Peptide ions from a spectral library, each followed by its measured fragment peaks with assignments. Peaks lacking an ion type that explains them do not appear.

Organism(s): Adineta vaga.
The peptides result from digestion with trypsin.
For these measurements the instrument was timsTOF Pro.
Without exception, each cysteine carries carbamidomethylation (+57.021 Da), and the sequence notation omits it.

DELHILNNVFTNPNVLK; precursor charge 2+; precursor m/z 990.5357
-----
	1980.054 (100) "p"
	1865.035 (3) "y(16)"
	1489.725 (1) "b(13)-H2O"
	1372.751 (5) "y(12)"
	1259.666 (2) "y(11)"
	1031.577 (1) "y(9)"
	868.495 (4) "y(15) 2+"
	835.429 (2) "b(7)"
	785.456 (5) "y(7)"
	721.386 (4) "b(6)"
	684.404 (1) "y(6)"
	608.303 (5) "b(5)"
	570.362 (4) "y(5)"
	495.220 (6) "b(4)"
-----
Reliability: secure

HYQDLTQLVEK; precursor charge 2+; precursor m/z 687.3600
-----
	1373.709 (100) "p"
	1236.650 (6) "y(10)"
	1227.596 (3) "b(10)"
	1098.555 (8) "b(9)"
	1073.584 (11) "y(9)"
	1000.493 (9) "b(8) iso1"
	999.492 (9) "b(8)"
	945.523 (7) "y(8)"
	886.408 (17) "b(7)"
	868.398 (6) "b(7)-H2O"
	830.498 (4) "y(7)"
	758.349 (4) "b(6)"
	740.336 (7) "b(6)-H2O"
	717.416 (5) "y(6)"
	657.299 (8) "b(5)"
	544.218 (5) "b(4)"
	488.311 (3) "y(4)"
	411.178 (4) "b(3)-H2O"
	375.225 (5) "y(3)"
	301.129 (6) "b(2)"
	276.154 (4) "y(2)"
	273.134 (7) "a(2)"
-----
Reliability: secure

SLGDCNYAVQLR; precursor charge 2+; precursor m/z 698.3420
-----
	1395.671 (20) "p"
	1308.637 (12) "y(11)"
	1195.553 (87) "y(10)"
	1138.531 (20) "y(9)"
	1023.505 (52) "y(8)"
	1006.482 (8) "y(8)-NH3"
	980.413 (4) "b(9)"
	881.346 (4) "b(8)"
	863.474 (57) "y(7)"
	863.328 (6) "b(8)-H2O"
	846.448 (6) "y(7)-NH3"
	810.310 (8) "b(7)"
	793.283 (7) "b(7)-NH3"
	782.314 (4) "a(7)"
	749.432 (67) "y(6)"
	689.331 (7) "p-H2O 2+"
	647.247 (5) "b(6)"
	630.220 (8) "b(6)-NH3"
	589.271 (4) "y(10)-H2O 2+"
	586.368 (100) "y(5)"
	533.202 (5) "b(5)"
	515.331 (49) "y(4)"
	416.263 (46) "y(3)"
	399.237 (4) "y(3)-NH3"
	373.173 (9) "b(4)"
	333.086 (4) "GDC internal"
	288.204 (9) "y(2)"
-----
Reliability: secure